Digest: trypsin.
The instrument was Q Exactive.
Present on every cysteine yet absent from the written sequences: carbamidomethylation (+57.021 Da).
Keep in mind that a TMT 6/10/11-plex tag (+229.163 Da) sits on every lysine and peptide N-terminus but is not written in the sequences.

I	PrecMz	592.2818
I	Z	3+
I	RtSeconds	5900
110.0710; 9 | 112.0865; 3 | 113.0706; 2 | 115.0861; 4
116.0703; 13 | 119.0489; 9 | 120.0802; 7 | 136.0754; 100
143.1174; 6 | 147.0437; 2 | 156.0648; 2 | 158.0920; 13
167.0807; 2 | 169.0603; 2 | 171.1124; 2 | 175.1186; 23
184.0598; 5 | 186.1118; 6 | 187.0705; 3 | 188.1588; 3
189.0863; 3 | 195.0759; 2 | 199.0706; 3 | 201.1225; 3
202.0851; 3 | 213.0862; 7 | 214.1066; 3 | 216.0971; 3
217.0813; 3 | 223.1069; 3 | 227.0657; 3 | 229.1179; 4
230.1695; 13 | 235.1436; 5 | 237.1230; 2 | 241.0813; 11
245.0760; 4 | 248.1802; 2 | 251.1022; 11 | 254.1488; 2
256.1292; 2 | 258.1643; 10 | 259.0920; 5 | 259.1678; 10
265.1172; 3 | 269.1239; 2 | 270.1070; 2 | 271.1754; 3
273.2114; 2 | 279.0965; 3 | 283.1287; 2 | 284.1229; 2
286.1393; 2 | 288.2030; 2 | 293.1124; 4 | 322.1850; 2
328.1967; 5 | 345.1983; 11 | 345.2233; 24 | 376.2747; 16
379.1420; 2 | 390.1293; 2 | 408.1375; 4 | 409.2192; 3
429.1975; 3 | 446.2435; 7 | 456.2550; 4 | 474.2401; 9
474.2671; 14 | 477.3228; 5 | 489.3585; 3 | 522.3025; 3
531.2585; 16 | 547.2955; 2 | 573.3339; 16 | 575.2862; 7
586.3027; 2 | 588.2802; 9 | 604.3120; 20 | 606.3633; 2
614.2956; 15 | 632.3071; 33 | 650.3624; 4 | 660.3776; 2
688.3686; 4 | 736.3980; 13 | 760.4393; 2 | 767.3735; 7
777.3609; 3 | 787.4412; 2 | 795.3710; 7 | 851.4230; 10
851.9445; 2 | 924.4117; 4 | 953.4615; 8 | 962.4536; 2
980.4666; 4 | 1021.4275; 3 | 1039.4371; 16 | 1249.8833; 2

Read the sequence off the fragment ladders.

The precursor has m/z 592.2818 and charge 3+, which gives a neutral mass of 1773.824 Da.

y fragments, read from the C-terminus, starting with one water and one proton (19.018):
y1 175.1186: +156.1008 = R
y2 288.2030: +113.0844 = L/I
y3 345.2233: +57.0203 = G
y4 474.2671: +129.0438 = E
y5 573.3339: +99.0668 = V
y6 736.3980: +163.0641 = Y
y7 851.4230: +115.0250 = D
y8 980.4666: +129.0436 = E
MH+ exceeds the last y ion by 794.36, corresponding to a stretch that the mass alone does not identify

For the b series, read from the N-terminus and start from a proton (1.007):
b1 345.1983: +344.1910 = D with the terminal +229.16
b2 474.2401: +129.0418 = possibly E
b3 531.2585: +57.0184 = G
b4 632.3071: +101.0486 = T
b5 795.3710: +163.0639 = Y
b6 924.4117: +129.0407 = E
b7 1039.4371: +115.0254 = D

What the steps support is D[129.0418]GTYEDYVEGLR; they leave the rest open. L = Leu or Ile.

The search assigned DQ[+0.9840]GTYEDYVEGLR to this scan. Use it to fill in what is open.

129.0418 Da is Q[+0.9840], whose residues add up to 129.043.
The peptide's calculated mass is 1773.826 Da.

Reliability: almost certain
What each peak is:
  112.0865 imm(R-NH3)
  136.0754 imm(Y)
  143.1174 int. GL-CO
  158.0920 y1-NH3+
  171.1124 int. GL
  175.1186 y1+
  187.0705 int. Q[+0.9840]G
  201.1225 int. VE-CO
  217.0813 int. ED-CO
  227.0657 int. ED-H2O
  229.1179 int. VE
  230.1695 whole tag
  237.1230 int. TY-CO
  245.0760 int. ED
  251.1022 int. DY-CO
  265.1172 int. TY
  271.1754 y2-NH3+
  279.0965 int. DY
  286.1393 int. VEG
  288.2030 y2+
  293.1124 int. YE
  328.1967 y3-NH3+
  345.1983 b1+
  345.2233 y3+
  390.1293 int. YED-H2O
  408.1375 int. YED
  446.2435 a2+
  456.2550 y4-H2O+
  474.2401 b2+
  474.2671 y4+
  531.2585 b3+
  573.3339 y5+
  604.3120 a4+
  614.2956 b4-H2O+
  632.3071 b4+
  736.3980 y6+
  767.3735 a5+
  777.3609 b5-H2O+
  795.3710 b5+
  851.4230 y7+
  924.4117 b6+
  962.4536 y8-H2O+
  980.4666 y8+
  1021.4275 b7-H2O+
  1039.4371 b7+